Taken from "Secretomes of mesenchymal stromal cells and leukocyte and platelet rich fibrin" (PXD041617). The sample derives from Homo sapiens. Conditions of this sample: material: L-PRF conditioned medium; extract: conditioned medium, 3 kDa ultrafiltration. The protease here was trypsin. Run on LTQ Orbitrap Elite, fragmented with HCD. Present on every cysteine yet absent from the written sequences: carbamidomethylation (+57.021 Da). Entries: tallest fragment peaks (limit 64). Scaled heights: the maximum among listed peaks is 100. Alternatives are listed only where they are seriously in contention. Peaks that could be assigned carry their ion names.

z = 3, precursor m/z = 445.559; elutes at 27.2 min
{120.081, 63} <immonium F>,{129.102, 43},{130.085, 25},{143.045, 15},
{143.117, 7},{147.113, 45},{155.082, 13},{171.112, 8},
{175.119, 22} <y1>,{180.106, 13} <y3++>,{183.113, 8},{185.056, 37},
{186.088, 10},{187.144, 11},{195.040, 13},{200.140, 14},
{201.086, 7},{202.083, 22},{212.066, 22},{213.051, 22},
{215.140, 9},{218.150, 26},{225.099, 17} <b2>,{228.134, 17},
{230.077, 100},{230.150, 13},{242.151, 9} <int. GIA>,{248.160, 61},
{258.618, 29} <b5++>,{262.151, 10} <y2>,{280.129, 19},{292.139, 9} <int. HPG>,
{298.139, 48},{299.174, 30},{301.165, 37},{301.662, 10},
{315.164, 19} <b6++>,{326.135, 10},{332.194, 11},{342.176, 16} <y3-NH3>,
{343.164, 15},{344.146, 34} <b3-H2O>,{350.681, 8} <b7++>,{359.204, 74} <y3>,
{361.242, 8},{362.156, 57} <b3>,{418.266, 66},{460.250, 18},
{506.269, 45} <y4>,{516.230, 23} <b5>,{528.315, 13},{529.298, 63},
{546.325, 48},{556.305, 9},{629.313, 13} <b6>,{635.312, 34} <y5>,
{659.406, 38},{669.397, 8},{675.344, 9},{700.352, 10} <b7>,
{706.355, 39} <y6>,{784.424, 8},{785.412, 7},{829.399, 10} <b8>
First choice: SHHPGIAEFPSR - 0.99
Formula: C59H87N19O17
Calculated monoisotopic mass: 1333.6527 Da
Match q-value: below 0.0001
Organism: Homo sapiens
Order not fixed by the main ion series: S1-H2, P4-G5